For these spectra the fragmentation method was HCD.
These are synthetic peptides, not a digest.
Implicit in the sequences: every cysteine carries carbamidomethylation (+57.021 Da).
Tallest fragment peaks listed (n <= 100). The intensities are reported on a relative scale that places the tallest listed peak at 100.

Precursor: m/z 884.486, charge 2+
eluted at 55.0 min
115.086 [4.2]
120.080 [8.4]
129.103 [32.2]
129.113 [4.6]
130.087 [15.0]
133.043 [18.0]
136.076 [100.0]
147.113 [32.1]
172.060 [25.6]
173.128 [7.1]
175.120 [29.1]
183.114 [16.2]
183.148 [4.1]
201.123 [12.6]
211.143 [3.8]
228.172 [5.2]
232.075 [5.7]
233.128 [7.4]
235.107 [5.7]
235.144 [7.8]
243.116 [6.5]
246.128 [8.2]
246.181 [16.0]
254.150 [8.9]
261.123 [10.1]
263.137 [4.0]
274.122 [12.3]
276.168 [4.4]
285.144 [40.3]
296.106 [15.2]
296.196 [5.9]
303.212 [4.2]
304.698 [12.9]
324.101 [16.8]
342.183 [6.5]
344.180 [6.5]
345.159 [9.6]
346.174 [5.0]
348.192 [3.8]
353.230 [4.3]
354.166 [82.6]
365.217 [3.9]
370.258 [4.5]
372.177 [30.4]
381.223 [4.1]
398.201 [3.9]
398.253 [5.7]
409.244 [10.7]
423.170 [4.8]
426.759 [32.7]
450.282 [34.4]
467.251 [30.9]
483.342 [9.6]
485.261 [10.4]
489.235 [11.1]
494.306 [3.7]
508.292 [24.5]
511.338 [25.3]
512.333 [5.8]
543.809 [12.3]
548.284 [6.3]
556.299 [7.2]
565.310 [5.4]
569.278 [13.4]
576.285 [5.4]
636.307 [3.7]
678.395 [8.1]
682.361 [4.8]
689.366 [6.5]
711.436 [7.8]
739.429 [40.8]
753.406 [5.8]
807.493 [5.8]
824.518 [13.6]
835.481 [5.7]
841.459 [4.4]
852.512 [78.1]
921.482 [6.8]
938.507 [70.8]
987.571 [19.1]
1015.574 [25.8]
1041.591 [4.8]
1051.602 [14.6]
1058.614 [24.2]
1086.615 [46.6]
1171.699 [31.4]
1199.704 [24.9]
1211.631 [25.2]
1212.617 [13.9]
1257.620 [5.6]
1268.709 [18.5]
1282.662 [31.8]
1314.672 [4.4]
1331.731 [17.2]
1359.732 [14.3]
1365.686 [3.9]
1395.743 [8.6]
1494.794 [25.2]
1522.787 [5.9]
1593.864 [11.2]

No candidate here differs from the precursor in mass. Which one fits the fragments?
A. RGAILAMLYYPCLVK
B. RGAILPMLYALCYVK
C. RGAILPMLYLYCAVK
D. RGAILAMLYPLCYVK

B - RGAILPMLYALCYVK. Ion types: b and y; matched: 6 for A, 19 for B, 12 for C and 13 for D.

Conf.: very strong, 99%
Marked peaks: 136.08 = imm(Y) | 852.51 = b8 | 1086.62 = b10 | 739.43 = b7 | 426.76 = b8 2+ | 129.10 = y1-H2O | 147.11 = y1 | 1171.70 = a11 | 1015.57 = b9 | 511.34 = b5 | 1494.79 = a13 | 1199.70 = b11 | 508.29 = b9 2+ | 1058.61 = a10 | 133.04 = imm(C(cam)) | 1331.73 = a12 | 246.18 = y2 | 130.09 = y1-NH3 | 1359.73 = b12 | 824.52 = a8 | 569.28 = y4 | 543.81 = b10 2+ | 409.24 = y3 | 483.34 = a5 | 345.16 = ALC internal | 711.44 = a7 | 689.37 = PMLYAL internal | 342.18 = LPM internal | 1522.79 = b13 | 753.41 = y6 | 398.25 = b4 | 835.48 = b8-NH3 | 1257.62 = y10 | 576.29 = PMLYA internal | 228.17 = y2-H2O | 423.17 = CYV internal | 682.36 = y5 | 129.11 = a1 | 370.26 = a4 | 381.22 = b4-NH3 | 348.19 = LYA internal | 494.31 = b5-NH3